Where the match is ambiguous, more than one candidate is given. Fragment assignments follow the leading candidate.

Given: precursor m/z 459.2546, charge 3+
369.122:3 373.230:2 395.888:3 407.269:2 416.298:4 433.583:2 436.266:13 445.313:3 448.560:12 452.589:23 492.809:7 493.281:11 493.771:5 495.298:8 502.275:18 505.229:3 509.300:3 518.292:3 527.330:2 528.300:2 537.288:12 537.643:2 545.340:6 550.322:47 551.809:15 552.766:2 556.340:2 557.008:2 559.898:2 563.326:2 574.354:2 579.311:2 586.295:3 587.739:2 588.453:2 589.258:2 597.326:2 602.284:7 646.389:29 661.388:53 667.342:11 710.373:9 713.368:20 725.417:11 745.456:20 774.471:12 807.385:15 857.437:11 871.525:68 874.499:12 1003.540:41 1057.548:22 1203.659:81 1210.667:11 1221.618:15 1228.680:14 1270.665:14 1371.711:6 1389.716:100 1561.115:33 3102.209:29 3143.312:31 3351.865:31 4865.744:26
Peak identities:
436.266,y8++
445.313,y4+
492.809,y9++
505.229,b4+
550.322,y10++
574.354,y5+
597.326,internal PISEGI
602.284,b5+
661.388,y6+
774.471,y7+
871.525,y8+
1210.667,y11-H2O+
1228.680,y11+
Best candidate: FEDLPISEGIKK
Reliability: high
Modified residues: none
Formula: C63H102N14O20
Calculated mass: 1374.7395 Da
Precursor error: +1.8 ppm
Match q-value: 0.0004
From protein: ATP-dependent RNA helicase CshA (CD630_07610, Q189V7)
Location: 6-17
Species: Clostridioides difficile
Observed mass: 1374.742 Da
Order taken from the database: G9-K12

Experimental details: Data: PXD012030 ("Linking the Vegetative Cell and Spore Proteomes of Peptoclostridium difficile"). Origin (species): Clostridioides difficile 630. Conditions of this sample: strain: 630; method: 15N metabolic labelling; ZIC-HILIC fractionation; nanoLC FT-ICR MS/MS. The proteins were cleaved with trypsin.